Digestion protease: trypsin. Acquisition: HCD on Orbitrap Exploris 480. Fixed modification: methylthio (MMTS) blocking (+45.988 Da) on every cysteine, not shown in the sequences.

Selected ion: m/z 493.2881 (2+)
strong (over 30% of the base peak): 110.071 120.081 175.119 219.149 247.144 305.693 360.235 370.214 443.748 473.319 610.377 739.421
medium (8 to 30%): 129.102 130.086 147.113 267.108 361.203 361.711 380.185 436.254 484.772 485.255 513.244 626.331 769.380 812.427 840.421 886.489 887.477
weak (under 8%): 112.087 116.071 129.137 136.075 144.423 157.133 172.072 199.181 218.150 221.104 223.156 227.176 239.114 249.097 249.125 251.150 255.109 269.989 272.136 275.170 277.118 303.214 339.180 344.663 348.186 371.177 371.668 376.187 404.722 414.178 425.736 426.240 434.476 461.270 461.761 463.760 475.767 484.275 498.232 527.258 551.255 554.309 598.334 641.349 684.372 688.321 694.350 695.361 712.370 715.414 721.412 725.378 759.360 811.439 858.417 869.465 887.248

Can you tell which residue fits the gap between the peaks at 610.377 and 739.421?
Taking the difference yields 129.044, in agreement with glutamate (E), residue mass 129.043.

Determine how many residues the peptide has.
8 amino acid residues.

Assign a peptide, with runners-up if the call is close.
VFEHIGKR
Estimated probability: 90%
Not ruled out: none

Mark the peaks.
110.07 -> immonium H; 112.09 -> immonium R-NH3; 120.08 -> immonium F; 175.12 -> y1; 219.15 -> a2; 223.16 -> int. HI-CO; 239.11 -> int. EH-CO; 247.14 -> b2; 249.10 -> int. EH-H2O; 249.13 -> int. FE-CO; 251.15 -> int. HI; 267.11 -> int. EH; 277.12 -> int. FE; 303.21 -> y2; 305.69 -> y5 2+; 360.24 -> y3; 370.21 -> y6 2+; 376.19 -> b3; 414.18 -> int. FEH; 443.75 -> y7 2+; 473.32 -> y4; 484.28 -> precursor-H2O 2+; 484.77 -> precursor-NH3 2+; 513.24 -> b4; 527.26 -> int. FEHI; 598.33 -> a5; 610.38 -> y5; 626.33 -> b5; 721.41 -> y6-H2O; 739.42 -> y6; 811.44 -> b7; 869.47 -> y7-NH3; 886.49 -> y7

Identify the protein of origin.
Catalase (Cat, P04762), residues 99 to 106 (shared; other genes: 1).

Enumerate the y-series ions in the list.
y1, y2, y3, y4, y5, y6 and y7.

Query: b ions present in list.
b2, b3, b4, b5 and b7.